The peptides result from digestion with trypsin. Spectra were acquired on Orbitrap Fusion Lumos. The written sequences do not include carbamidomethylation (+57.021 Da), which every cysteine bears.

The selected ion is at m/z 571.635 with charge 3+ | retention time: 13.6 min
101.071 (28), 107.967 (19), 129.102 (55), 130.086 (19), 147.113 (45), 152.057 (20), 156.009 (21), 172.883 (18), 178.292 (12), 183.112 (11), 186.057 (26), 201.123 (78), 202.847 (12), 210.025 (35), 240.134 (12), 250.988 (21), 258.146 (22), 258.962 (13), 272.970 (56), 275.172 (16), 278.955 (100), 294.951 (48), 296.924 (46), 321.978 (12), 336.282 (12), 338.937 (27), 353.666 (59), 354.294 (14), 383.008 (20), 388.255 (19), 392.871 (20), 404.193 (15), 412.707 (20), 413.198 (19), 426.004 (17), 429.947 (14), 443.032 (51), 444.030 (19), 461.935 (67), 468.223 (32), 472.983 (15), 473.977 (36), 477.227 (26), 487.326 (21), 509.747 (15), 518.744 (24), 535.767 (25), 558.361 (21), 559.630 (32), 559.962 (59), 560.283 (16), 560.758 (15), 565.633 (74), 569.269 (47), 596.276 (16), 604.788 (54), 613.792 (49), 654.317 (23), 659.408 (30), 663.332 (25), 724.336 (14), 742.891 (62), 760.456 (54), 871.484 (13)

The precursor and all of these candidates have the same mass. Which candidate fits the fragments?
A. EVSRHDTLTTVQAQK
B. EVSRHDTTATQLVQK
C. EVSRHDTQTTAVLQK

Choice C, EVSRHDTQTTAVLQK.

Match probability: 0.99
Fragment matches: [(201.12, "a2"), (565.63, "prec-18^3+"), (742.89, "y13^2+"), (353.67, "b6-18^2+"), (129.10, "y1-18"), (760.46, "y7"), (604.79, "b11-18^2+"), (613.79, "b11^2+"), (569.27, "b10-18^2+"), (147.11, "y1"), (468.22, "b8-18^2+"), (659.41, "y6"), (101.07, "imm(Q)"), (477.23, "b8^2+"), (663.33, "b12^2+"), (518.74, "b9-18^2+"), (654.32, "b12-18^2+"), (258.15, "y2-17"), (487.33, "y4"), (558.36, "y5"), (413.20, "b7^2+"), (130.09, "y1-17"), (388.26, "y3"), (275.17, "y2"), (404.19, "b7-18^2+"), (724.34, "b6"), (871.48, "y8-17")]